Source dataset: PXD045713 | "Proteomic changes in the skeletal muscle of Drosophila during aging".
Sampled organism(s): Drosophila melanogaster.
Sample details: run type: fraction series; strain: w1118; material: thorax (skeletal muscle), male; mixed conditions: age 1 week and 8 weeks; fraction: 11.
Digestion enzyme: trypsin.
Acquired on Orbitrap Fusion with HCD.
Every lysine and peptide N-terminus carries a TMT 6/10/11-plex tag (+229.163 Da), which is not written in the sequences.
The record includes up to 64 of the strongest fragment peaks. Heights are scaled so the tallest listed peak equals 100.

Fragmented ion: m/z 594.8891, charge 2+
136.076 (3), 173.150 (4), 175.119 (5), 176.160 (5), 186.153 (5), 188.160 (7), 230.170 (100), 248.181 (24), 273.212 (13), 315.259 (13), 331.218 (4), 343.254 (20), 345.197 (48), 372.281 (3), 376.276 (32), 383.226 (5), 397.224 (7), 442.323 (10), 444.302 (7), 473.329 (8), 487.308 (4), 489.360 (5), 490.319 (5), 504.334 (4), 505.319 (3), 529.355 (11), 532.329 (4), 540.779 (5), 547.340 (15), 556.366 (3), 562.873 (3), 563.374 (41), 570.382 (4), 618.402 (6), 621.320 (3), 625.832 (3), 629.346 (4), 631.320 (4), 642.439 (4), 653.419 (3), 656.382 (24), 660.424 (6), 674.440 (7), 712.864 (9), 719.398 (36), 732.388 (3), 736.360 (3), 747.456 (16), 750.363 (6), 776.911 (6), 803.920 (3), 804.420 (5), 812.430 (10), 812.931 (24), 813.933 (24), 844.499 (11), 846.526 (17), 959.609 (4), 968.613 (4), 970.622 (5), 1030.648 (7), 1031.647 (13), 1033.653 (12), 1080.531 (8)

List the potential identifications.
IVSIGNK, 0.99

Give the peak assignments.
230.170 -> intact tag; 376.276 -> y1+; 343.254 -> b1+; 846.526 -> y6+; 747.456 -> y5+; 547.340 -> y3+; 315.259 -> a1+; 529.355 -> b3+; 442.323 -> b2+; 660.424 -> y4+; 490.319 -> y2+; 642.439 -> b4+

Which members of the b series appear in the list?
b1, b2, b3 and b4.

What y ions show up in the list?
y1, y2, y3, y4, y5 and y6.